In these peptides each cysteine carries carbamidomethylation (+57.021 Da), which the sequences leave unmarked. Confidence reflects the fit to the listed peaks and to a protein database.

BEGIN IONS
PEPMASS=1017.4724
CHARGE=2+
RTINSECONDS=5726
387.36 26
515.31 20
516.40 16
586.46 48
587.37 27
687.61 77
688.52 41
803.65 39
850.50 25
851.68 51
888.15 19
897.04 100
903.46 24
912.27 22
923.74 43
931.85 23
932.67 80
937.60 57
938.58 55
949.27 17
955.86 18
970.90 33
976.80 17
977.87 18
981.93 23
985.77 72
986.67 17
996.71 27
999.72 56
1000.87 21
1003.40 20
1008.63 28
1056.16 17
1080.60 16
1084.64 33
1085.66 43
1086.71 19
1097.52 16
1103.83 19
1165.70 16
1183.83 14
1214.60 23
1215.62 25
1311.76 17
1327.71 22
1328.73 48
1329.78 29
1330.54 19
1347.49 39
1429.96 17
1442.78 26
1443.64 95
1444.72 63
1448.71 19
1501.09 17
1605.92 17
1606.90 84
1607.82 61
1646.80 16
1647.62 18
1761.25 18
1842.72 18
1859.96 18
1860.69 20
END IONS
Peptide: VAAWYDN[Deamidated]EM[Oxidation]SYTAQLVR
ID confidence: 0.45
Not ruled out: VAAWYDNEM[Oxidation]SYTAQ[Deamidated]LVR (0.10)
Same sequence; the site is what is uncertain.
Fragment assignments, assuming the first:
| m/z | ion |
|---|---|
| 387.36 | y3 |
| 515.31 | y4 |
| 586.46 | y5 |
| 687.61 | y6 |
| 688.52 | y6 iso1 |
| 850.50 | y7 |
| 888.15 | y14-18^2 |
| 897.04 | y14^2 |
| 932.67 | y15^2 |
| 937.60 | y8 |
| 1008.63 | prec-18^2 |
| 1080.60 | b9-17 |
| 1084.64 | y9 |
| 1097.52 | b9 |
| 1311.76 | y11-17 |
| 1328.73 | y11 |
| 1329.78 | y11 iso1 |
| 1347.49 | b11 |
| 1443.64 | y12 |
| 1444.72 | y12 iso1 |
| 1448.71 | b12 |
| 1606.90 | y13 |
| 1607.82 | y13 iso1 |
| 1647.62 | b14 |
| 1859.96 | b16 |

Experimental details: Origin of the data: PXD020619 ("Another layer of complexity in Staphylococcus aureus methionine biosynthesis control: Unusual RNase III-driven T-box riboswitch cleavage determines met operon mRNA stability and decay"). The sample analysed here came from Staphylococcus aureus subsp. aureus str. Newman. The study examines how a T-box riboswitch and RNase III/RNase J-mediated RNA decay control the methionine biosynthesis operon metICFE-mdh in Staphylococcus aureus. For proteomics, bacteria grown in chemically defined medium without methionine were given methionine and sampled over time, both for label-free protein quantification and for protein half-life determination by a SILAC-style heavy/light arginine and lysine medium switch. Sample conditions: strain: Newman; material: cells; medium: chemically defined medium without methionine; treatment: methionine addition after methionine deprivation; dose: 10 mM methionine; time: 60 min after methionine addition; method: Orbitrap Elite, label-free. enzyme=trypsin. Ions fragmented via CID. Fragment masses are of low resolution, good to about 0.5 m/z.